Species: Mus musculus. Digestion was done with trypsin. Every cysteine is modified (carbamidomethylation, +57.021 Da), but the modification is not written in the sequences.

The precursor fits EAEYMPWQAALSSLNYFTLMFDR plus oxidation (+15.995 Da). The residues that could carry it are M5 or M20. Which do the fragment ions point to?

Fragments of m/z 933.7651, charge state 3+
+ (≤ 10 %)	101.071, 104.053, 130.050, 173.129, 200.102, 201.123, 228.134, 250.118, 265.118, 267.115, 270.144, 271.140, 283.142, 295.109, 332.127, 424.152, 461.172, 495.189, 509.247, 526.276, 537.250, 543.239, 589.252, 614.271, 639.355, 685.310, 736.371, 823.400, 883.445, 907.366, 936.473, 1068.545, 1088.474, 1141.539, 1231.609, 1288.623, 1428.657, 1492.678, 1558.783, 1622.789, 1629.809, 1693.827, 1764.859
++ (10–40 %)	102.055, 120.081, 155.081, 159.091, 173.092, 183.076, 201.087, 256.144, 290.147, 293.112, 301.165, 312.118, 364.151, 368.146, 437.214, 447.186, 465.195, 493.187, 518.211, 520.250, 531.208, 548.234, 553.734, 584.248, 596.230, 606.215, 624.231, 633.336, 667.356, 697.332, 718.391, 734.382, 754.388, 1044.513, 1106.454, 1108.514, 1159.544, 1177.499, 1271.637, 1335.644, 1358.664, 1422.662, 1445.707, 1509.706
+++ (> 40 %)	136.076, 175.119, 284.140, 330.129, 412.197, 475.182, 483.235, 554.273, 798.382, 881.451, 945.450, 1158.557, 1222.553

The answer is M20, corresponding to EAEYMPWQAALSSLNYFTLM(ox)FDR. M20, not M5, is consistent with y6 at 798.382, y7 at 945.450 and y9 at 1222.553.

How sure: very strong, 99%
Ions assigned: y1 = 175.119, y2 = 290.147, y3 = 437.214, y4 = 584.248, y5 = 697.332, y6 = 798.382, y7 = 945.450, y8 = 1108.514, y9 = 1222.553, y10 = 1335.644, y11 = 1422.662, y12 = 1509.706, y13 = 1622.789, y14 = 1693.827, y15 = 1764.859, b2 = 201.087, b3 = 330.129, b4 = 493.187, b5 = 624.231, b7 = 907.366, b9 = 1106.454, b10 = 1177.499, y4-64 = 520.250, y5-64 = 633.336, y6-64 = 734.382, y7-64 = 881.451, y8-64 = 1044.513, y9-64 = 1158.557, y10-64 = 1271.637, y12-64 = 1445.707, y12-17 = 1492.678, y13-64 = 1558.783, b2-18 = 183.076, b3-18 = 312.118, b4-18 = 475.182, a1 = 102.055, a2 = 173.092, a4 = 465.195, int LS-28 = 173.129, int QA = 200.102, int LS = 201.123, int LN = 228.134, int PW-28 = 256.144, int EY-28 = 265.118, int YM-28 = 267.115, int QAA = 271.140, int PW = 284.140, int EY = 293.112, int YM = 295.109, int AEY = 364.151, int PWQ = 412.197, int EYM = 424.152, int PWQA = 483.235, int AEYM = 495.189, int MPWQ = 543.239, int PWQAA = 554.273, int PWQAAL = 667.356, imm Q = 101.071, imm M = 104.053, imm F = 120.081, imm Y = 136.076, imm W = 159.091